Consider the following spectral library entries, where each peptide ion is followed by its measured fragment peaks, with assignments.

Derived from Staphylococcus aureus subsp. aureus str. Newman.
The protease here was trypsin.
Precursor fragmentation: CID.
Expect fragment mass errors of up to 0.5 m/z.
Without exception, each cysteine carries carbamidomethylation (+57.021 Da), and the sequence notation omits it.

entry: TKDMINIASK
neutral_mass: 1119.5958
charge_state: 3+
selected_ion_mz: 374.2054
mz_values: [200.21, 204.19, 224.71, 234.20, 266.69, 272.58, 281.13, 295.18, 305.25, 338.19, 339.14, 343.63, 352.20, 356.38, 357.41, 358.60, 359.38, 362.34, 365.06, 367.68, 394.78, 408.87, 412.40, 418.38, 421.94, 435.77, 446.36, 460.78, 474.07, 476.30, 493.08, 502.17, 510.24, 511.33, 515.43, 516.38, 532.37, 559.37, 589.40, 703.46]
intensity_values: [0.09, 0.09, 0.10, 0.18, 0.31, 0.11, 0.78, 0.23, 0.71, 0.09, 0.09, 0.39, 0.44, 0.15, 0.12, 0.10, 0.16, 0.19, 0.62, 0.10, 0.23, 0.26, 0.08, 0.42, 0.11, 0.11, 0.18, 0.58, 0.16, 0.37, 0.11, 0.08, 0.10, 0.23, 0.17, 0.11, 1.00, 0.08, 0.28, 0.28]
ann: [null, null, null, "y2", "y5++", null, null, "b5++", "y3", null, null, null, "b6++", null, null, null, null, null, null, null, null, "b7++", null, "y4", null, null, "y8++", null, null, "b4", null, null, null, null, null, null, "y5", null, "b5", "b6"]
Match probability: 99%

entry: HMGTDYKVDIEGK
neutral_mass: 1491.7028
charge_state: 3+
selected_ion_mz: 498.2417
mz_values: [204.10, 269.08, 285.18, 292.20, 404.87, 413.31, 446.31, 457.91, 467.38, 474.73, 476.44, 477.31, 480.19, 481.15, 486.38, 489.18, 489.83, 524.41, 535.58, 542.29, 543.27, 561.34, 579.96, 589.17, 592.77, 597.50, 601.15, 613.00, 631.69, 645.76, 646.47, 647.50, 660.44, 661.51, 678.58, 705.39, 711.45, 712.47, 825.53, 882.51]
intensity_values: [0.04, 0.03, 0.04, 0.03, 0.03, 0.08, 0.05, 0.03, 0.03, 0.03, 1.00, 0.04, 0.04, 0.03, 0.06, 0.07, 0.03, 0.05, 0.04, 0.45, 0.10, 0.06, 0.02, 0.03, 0.07, 0.02, 0.05, 0.14, 0.04, 0.25, 0.13, 0.04, 0.18, 0.04, 0.12, 0.08, 0.22, 0.03, 0.05, 0.05]
ann: ["y2", "b2", null, null, null, null, "y4", null, null, null, "y8++", null, null, null, null, null, null, null, null, "b5", "b5 isotope", "y5", null, null, null, null, null, "y11++", null, "b11++", null, null, "y6", "y6 isotope", "y12++", "b6", null, null, null, null]
Match probability: 99%

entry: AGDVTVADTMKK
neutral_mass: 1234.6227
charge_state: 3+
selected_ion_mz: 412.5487
mz_values: [129.00, 230.18, 244.07, 247.10, 254.17, 313.69, 315.18, 331.23, 343.16, 347.26, 394.36, 395.42, 396.87, 400.46, 401.47, 403.57, 404.26, 426.22, 447.40, 488.04, 493.15, 496.97, 507.33, 510.70, 545.45, 554.46, 555.25, 573.98, 577.30, 578.30, 582.17, 583.00, 583.80, 588.03, 595.38, 622.35, 626.36, 677.35, 693.38, 694.38]
intensity_values: [0.03, 0.01, 0.05, 0.04, 0.02, 0.04, 0.06, 0.02, 0.03, 0.04, 0.02, 0.02, 0.07, 0.02, 0.01, 0.14, 0.02, 0.01, 0.33, 0.02, 0.01, 0.23, 0.02, 0.01, 0.04, 0.96, 0.02, 0.05, 0.05, 0.01, 0.03, 1.00, 0.02, 0.02, 0.07, 0.02, 0.02, 0.03, 0.05, 0.02]
ann: [null, null, "b3", null, null, null, "a4", null, "b4", "y6++", null, null, "y7++", null, null, null, null, null, "y8++", null, null, "y9++", "y4", null, null, "y10++", null, null, null, null, null, "y11++", null, null, null, "y5", null, null, "y6", "y6 isotope"]
Match probability: 99%

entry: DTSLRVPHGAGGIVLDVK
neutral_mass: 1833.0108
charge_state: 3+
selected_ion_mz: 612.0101
mz_values: [246.14, 439.89, 453.74, 467.00, 482.32, 503.94, 510.16, 517.62, 523.05, 523.93, 546.50, 573.64, 574.68, 576.77, 580.10, 580.89, 593.37, 594.40, 600.28, 602.58, 631.25, 661.73, 662.37, 672.49, 673.46, 680.92, 735.45, 737.55, 743.47, 775.58, 785.86, 786.59, 787.48, 788.50, 795.11, 800.50, 809.65, 844.42, 928.58, 929.59]
intensity_values: [0.11, 0.11, 0.10, 0.06, 0.09, 0.06, 0.11, 0.10, 0.10, 0.05, 0.05, 0.29, 0.06, 0.05, 0.07, 0.08, 0.07, 0.09, 0.10, 0.10, 0.07, 0.07, 0.07, 0.11, 0.09, 0.08, 0.05, 0.14, 0.08, 0.05, 0.06, 0.05, 0.08, 0.07, 1.00, 0.11, 0.13, 0.07, 0.15, 0.05]
ann: ["y2", null, "b8++", null, "b9++", null, null, "b10++", null, null, "b11++", null, null, null, null, null, null, null, null, null, null, null, null, "b6", null, "b14++", null, "b15++", "y7", null, null, null, null, null, "b16++", "y8", "y16++", "b17++", "y10", "y10 isotope"]
Match probability: 99%

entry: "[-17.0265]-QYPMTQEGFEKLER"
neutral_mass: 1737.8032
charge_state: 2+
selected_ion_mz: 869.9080
mz_values: [372.11, 488.26, 545.34, 587.30, 604.36, 618.77, 619.39, 674.37, 698.41, 714.48, 724.14, 725.04, 733.06, 785.45, 821.56, 826.56, 827.45, 838.47, 848.42, 852.60, 856.30, 861.10, 878.51, 879.48, 913.57, 928.87, 929.68, 1007.55, 1008.57, 1010.82, 1024.47, 1042.61, 1113.68, 1118.61, 1135.63, 1136.64, 1141.78, 1236.69, 1237.67, 1351.76]
intensity_values: [0.13, 0.08, 0.18, 0.09, 0.06, 0.13, 0.13, 0.10, 0.26, 0.06, 0.21, 0.06, 1.00, 0.15, 0.11, 0.06, 0.09, 0.09, 0.08, 0.18, 0.07, 0.16, 0.27, 0.11, 0.18, 0.07, 0.06, 0.29, 0.14, 0.07, 0.08, 0.23, 0.17, 0.09, 0.22, 0.07, 0.07, 0.14, 0.08, 0.07]
ann: ["b3", null, "y4", "b5-NH3", "b5", "y10++", null, "y5", null, "b6-H2O", null, null, "y12++", null, "y6", null, null, null, null, null, null, "precursor-H2O++", "y7", "y7 isotope", null, null, null, "y8", "y8 isotope", null, null, null, null, "y9-NH3", "y9", "y9 isotope", null, "y10", "y10 isotope", null]
Match probability: 99%

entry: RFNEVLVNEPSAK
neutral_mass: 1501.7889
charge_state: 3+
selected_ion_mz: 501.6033
mz_values: [274.21, 293.23, 323.53, 360.19, 372.59, 380.21, 402.33, 420.76, 429.57, 430.51, 457.37, 473.38, 474.46, 479.14, 480.13, 481.97, 483.36, 484.34, 485.36, 486.64, 487.54, 489.72, 490.47, 492.56, 493.39, 547.18, 551.48, 615.00, 622.94, 637.68, 645.42, 646.40, 647.50, 672.46, 711.52, 718.53, 744.46, 759.54, 857.58, 865.54]
intensity_values: [0.17, 0.15, 0.13, 0.15, 0.30, 0.22, 0.15, 0.13, 0.44, 0.19, 0.15, 0.15, 0.13, 0.14, 0.15, 0.15, 0.52, 0.55, 0.17, 0.14, 0.18, 0.17, 0.16, 1.00, 0.23, 0.17, 0.16, 0.15, 0.16, 0.19, 0.71, 0.51, 0.14, 0.38, 0.51, 0.13, 0.28, 0.42, 0.21, 0.16]
ann: ["b4++", null, "y6++", null, null, "b6++", "y4", null, "y8++", null, null, null, null, "y9++", null, null, null, null, null, null, null, null, null, null, null, null, "b9++", null, null, null, "y6", null, null, null, null, null, "y7", "b6", "y8", null]
Match probability: 99%